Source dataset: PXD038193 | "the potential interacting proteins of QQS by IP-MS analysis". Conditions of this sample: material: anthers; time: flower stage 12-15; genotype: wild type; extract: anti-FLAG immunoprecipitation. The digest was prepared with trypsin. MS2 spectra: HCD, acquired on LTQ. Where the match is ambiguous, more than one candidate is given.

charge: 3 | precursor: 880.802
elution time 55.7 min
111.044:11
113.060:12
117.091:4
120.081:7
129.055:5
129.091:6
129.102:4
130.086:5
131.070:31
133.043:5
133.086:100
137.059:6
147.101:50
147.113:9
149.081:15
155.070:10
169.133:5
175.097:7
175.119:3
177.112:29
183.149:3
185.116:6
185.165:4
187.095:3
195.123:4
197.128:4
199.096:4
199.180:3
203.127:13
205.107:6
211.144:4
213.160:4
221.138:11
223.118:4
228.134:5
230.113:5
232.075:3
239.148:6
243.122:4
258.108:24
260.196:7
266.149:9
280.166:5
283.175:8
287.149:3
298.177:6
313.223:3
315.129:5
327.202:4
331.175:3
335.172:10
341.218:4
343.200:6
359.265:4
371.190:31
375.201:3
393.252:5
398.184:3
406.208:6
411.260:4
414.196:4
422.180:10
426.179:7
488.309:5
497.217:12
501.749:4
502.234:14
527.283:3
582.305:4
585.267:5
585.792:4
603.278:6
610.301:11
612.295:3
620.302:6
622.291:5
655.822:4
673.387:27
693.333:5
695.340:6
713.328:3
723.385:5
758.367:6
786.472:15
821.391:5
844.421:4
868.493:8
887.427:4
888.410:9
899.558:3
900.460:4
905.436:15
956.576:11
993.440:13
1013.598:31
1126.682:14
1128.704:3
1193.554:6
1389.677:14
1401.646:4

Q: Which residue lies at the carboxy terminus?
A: Lysine [K].

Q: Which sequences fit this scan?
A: LVSNNTEFPPAC(+57.02)AIIGGILGQEVIK
Probability: 99%

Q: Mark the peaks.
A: imm F 120.081; y1-H2O 129.102; y1-NH3 130.086; imm C(cam) 133.043; y1 147.113; a2 185.165; b2 213.160; internal IGG 228.134; y2 260.196; internal PPA 266.149; internal GQE 315.129; internal IIGG 341.218; y3 359.265; internal GQEV 414.196; internal PPAC(+57.02) 426.179; y4 488.309; internal PPAC(+57.02)A 497.217; internal PPAC(+57.02)AI 610.301; b6-NH3 612.295; y6 673.387; b7 758.367; y7 786.472; y17 2+ 868.493; b8-H2O 887.427; b8-NH3 888.410; y8 899.558; b8 905.436; y9 956.576; y10 1013.598; y11 1126.682; b13 1401.646